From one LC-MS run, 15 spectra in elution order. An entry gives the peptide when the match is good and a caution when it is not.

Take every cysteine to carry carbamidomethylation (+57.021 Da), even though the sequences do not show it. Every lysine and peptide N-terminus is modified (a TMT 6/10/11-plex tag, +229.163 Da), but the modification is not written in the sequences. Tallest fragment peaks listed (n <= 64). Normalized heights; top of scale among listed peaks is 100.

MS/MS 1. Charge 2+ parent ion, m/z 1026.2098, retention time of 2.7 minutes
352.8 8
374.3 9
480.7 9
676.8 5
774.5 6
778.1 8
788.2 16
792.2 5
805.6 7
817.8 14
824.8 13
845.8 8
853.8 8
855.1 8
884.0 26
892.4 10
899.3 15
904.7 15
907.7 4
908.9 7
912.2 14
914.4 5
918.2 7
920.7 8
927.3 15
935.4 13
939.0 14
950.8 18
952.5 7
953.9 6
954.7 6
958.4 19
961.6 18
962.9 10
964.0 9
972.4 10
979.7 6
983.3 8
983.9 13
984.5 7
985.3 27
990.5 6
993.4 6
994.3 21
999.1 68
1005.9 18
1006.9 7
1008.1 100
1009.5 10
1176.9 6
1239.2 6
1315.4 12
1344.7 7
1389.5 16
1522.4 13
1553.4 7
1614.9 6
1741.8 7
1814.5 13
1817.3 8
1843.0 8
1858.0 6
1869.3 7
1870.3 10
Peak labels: no ion series assigned
First choice: not identified

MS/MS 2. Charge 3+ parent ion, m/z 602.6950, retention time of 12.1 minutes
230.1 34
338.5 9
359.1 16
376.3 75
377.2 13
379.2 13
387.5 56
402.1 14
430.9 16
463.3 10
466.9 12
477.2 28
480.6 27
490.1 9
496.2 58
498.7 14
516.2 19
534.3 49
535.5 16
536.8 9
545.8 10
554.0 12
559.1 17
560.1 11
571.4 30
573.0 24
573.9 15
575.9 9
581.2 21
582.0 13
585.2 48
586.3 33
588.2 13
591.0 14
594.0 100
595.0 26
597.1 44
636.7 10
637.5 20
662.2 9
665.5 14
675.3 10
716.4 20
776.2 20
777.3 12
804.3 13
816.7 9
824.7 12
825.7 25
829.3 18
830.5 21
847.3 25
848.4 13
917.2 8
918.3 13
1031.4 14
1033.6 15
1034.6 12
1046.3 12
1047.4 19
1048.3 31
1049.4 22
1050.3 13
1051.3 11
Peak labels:
y1 376.3
y2 477.2
y3 534.3
y4 662.2
y5 776.2
y6 847.3
y8 1033.6
b3^2 387.5
b4^2 430.9
b7^2 573.0
b8^2 636.7
b9^2 665.5
y1-NH3 359.1
y3-H2O or b6^2 516.2
y1+i 377.2
y3+i 535.5
y5+i 777.3
y6+i 848.4
y8+i 1034.6
First choice: KADSVANQGTK, probability 0.95

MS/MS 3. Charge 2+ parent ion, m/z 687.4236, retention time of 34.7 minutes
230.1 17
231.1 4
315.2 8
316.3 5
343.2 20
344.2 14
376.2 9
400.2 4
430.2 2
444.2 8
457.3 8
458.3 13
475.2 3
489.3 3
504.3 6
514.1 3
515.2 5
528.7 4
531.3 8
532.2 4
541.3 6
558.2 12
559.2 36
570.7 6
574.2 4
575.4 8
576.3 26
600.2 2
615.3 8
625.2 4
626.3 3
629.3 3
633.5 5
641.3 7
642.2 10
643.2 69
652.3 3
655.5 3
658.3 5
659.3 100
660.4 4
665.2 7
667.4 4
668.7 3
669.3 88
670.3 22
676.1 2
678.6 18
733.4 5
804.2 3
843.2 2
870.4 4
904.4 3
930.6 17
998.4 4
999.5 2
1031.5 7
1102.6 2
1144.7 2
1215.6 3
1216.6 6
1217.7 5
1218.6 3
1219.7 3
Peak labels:
y1 376.2
y2 504.3
y3 633.5
y6 930.6
y7 1031.5
b1 343.2
b2 444.2
b3 541.3
b6 870.4
y3-H2O 615.3
a1 315.2
p-H2O^2 678.6
First choice: LTPSLEQK, probability 0.70

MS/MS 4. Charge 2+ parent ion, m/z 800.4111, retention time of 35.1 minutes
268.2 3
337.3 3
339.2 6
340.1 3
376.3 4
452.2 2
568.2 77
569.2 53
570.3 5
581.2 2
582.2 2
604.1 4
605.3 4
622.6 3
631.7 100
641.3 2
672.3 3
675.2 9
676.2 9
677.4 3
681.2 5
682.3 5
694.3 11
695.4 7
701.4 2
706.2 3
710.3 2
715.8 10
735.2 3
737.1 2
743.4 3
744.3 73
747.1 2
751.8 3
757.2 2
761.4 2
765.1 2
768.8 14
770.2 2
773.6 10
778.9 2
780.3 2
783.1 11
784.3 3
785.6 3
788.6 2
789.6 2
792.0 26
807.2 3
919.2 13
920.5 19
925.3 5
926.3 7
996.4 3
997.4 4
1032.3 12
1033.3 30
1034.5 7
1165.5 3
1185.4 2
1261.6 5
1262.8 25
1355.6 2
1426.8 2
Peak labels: no ion series assigned
First choice: no reliable match

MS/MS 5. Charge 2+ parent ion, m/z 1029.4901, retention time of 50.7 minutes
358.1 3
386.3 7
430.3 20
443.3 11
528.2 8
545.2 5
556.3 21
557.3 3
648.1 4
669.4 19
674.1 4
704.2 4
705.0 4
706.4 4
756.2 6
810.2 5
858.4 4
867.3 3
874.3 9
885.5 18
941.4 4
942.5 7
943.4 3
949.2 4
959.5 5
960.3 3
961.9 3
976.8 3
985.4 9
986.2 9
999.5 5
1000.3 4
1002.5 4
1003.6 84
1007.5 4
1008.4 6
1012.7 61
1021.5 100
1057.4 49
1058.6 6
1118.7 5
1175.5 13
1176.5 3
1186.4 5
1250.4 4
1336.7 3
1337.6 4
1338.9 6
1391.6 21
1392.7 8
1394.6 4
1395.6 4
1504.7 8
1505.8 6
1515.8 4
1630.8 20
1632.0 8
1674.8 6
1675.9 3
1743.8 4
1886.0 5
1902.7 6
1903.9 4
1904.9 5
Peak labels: no ion series assigned
First choice: no reliable match

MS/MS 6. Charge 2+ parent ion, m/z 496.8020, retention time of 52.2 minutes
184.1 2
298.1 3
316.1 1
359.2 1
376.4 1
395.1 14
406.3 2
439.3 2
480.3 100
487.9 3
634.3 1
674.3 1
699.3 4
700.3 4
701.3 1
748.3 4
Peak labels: no ion series assigned
First choice: unassigned

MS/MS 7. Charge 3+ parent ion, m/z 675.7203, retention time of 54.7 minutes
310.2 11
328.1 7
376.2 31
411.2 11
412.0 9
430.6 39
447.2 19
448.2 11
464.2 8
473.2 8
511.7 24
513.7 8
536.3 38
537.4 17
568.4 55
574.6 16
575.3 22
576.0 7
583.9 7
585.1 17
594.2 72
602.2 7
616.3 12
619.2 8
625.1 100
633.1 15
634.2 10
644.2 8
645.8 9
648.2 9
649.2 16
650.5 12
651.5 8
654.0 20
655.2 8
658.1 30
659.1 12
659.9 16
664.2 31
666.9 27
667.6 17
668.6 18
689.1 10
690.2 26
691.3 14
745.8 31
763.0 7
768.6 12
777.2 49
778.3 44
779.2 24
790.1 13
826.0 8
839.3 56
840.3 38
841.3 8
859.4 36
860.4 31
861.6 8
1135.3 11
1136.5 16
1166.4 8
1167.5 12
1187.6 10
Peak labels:
y1 376.2
y2 536.3
y3 649.2
y5 859.4
y8^2 594.2
b7 839.3
b10 1166.4
b10^2 583.9
b12^2 689.1
b13^2 745.8
b7-H2O^2 or b2-NH3 411.2
y2+i 537.4
b7+i 840.3
First choice: TPPGVSAPTEPLLCK, probability 0.80

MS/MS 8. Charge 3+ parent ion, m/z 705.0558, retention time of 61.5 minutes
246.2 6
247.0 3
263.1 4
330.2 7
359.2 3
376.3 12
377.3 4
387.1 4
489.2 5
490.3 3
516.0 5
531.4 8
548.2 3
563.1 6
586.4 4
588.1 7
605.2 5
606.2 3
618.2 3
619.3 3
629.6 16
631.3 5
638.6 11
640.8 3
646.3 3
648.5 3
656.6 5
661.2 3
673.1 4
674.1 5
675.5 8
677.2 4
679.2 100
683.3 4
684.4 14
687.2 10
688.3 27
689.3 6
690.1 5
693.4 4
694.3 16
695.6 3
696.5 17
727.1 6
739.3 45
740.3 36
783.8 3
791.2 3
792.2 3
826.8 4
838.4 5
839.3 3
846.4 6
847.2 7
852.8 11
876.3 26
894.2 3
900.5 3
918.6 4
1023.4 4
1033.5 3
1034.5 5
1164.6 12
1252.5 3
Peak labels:
y7 739.3
y8 838.4
b9^2 531.4
b11^2 638.6
b12^2 688.3
b11-H2O^2 629.6
b12-H2O^2 679.2
y8+i 839.3
First choice: EMASLSAAAITVPPSVPSR, probability 0.55

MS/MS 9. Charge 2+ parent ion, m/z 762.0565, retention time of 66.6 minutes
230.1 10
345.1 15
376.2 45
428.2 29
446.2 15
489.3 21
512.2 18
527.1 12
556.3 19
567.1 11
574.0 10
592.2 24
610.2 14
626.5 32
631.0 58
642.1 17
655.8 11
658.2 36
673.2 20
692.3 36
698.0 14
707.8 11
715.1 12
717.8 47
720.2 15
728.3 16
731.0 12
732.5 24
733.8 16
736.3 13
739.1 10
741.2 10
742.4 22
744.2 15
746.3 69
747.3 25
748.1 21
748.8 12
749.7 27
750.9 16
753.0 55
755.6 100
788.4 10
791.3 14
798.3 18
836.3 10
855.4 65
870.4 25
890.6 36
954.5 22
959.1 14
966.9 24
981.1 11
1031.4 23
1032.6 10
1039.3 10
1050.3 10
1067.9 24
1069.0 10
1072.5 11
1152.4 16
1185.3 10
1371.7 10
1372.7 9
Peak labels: no ion series assigned
First choice: none found

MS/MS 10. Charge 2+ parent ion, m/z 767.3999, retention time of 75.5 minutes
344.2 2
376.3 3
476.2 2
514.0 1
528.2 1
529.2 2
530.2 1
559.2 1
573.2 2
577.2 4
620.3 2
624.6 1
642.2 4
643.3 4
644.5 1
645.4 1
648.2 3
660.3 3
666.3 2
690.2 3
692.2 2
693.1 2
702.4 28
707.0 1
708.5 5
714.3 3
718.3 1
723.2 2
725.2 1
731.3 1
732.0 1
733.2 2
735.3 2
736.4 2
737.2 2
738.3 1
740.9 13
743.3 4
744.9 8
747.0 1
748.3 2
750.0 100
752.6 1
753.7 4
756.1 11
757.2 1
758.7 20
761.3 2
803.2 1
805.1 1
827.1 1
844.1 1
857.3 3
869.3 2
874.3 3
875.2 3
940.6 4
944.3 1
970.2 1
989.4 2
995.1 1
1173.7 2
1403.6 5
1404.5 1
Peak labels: no ion series assigned
First choice: none found

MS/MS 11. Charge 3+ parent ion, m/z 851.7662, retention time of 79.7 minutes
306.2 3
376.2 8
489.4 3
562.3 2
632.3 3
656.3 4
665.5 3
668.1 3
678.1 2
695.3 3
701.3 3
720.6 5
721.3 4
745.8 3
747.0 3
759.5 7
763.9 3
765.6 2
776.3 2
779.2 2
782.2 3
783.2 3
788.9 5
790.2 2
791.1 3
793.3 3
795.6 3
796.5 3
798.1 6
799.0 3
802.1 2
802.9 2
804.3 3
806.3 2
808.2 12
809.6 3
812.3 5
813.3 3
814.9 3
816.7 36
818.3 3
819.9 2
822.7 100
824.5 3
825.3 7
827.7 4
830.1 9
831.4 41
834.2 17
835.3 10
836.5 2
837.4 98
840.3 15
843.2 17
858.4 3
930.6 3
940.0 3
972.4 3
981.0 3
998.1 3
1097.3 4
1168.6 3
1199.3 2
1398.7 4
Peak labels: no ion series assigned
First choice: unknown

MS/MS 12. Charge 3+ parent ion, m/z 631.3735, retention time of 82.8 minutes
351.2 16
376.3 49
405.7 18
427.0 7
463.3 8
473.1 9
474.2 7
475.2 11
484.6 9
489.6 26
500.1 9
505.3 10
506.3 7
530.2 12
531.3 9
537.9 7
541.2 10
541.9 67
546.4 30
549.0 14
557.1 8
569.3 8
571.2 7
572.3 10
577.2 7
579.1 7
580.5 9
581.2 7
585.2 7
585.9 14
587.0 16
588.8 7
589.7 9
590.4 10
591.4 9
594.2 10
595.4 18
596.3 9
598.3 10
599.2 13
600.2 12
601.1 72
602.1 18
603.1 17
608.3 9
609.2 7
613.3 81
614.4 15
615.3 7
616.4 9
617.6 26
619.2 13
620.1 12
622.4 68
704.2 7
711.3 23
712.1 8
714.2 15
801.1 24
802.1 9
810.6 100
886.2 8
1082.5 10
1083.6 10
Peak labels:
y5 601.1
y6 714.2
y7 801.1
y10 1082.5
y10^2 541.9
b5 711.3
b9^2 546.4
b10^2 589.7
b4-H2O 622.4
y5+i 602.1
b5+i 712.1
y7+i 802.1
First choice: VPTLAVPAISLPDDVR, probability 0.65

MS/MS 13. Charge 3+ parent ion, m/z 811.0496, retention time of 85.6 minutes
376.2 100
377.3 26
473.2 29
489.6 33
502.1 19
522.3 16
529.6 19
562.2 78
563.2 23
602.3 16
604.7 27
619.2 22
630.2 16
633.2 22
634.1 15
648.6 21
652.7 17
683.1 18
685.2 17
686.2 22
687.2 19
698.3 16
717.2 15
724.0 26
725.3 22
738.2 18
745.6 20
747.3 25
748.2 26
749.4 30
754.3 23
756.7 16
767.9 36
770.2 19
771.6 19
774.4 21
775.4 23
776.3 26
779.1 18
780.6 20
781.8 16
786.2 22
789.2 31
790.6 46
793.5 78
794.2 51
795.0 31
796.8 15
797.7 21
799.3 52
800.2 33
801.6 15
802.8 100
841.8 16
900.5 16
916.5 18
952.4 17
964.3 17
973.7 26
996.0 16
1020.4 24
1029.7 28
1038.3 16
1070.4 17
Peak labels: no ion series assigned
First choice: unassigned

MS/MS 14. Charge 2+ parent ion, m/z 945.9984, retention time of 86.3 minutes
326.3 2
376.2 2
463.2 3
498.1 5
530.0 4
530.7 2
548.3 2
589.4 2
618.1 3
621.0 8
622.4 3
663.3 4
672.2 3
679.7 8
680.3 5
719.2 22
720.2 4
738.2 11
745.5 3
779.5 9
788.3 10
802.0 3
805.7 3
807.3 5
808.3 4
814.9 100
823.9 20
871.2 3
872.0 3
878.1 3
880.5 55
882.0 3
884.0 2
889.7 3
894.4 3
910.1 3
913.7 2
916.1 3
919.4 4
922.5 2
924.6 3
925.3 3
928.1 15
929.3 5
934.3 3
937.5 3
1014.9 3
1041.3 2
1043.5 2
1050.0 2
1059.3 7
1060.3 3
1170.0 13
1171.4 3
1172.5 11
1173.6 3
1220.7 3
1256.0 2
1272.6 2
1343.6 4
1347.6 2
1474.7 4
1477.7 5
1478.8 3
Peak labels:
y5 548.3
y11 1172.5
b3 618.1
b4 719.2
b7 1043.5
b8 1171.4
b9 1272.6
b10 1343.6
b11 1474.7
a5 788.3
y11+i 1173.6
First choice: DCLTPLNQTAMTALL, probability 0.90

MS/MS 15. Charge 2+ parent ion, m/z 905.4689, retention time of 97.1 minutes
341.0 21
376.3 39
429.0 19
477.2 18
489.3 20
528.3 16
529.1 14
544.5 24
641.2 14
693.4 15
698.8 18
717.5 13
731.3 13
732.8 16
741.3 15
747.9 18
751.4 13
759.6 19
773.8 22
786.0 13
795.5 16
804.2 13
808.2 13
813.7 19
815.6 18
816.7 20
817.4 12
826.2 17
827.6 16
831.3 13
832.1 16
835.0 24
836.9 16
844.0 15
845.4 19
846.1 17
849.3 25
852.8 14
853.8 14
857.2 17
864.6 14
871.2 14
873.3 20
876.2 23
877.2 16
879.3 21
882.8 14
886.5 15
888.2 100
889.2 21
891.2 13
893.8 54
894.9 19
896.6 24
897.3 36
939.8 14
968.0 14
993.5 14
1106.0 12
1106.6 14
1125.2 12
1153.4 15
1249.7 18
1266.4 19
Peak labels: no ion series assigned
First choice: none found

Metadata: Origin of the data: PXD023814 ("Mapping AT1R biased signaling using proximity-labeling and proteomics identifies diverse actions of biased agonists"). Organism(s): Homo sapiens. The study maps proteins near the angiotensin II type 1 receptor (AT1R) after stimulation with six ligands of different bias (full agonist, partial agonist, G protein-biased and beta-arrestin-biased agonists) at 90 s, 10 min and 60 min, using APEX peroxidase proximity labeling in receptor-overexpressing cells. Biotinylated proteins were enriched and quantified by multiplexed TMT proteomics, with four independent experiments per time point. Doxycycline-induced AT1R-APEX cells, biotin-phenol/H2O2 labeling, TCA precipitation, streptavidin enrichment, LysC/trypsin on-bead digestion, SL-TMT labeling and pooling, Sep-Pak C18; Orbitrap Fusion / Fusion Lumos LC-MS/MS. The sample: material: cells (streptavidin-enriched proximity-labeled proteins); genotype: doxycycline-inducible AT1R-APEX overexpression; extract: biotin-streptavidin enrichment; method: TMT multiplexed labeling, Orbitrap. Proteins were proteolysed with trypsin. For these spectra the fragmentation method was CID. The fragment scans are low resolution (about ±0.5 m/z).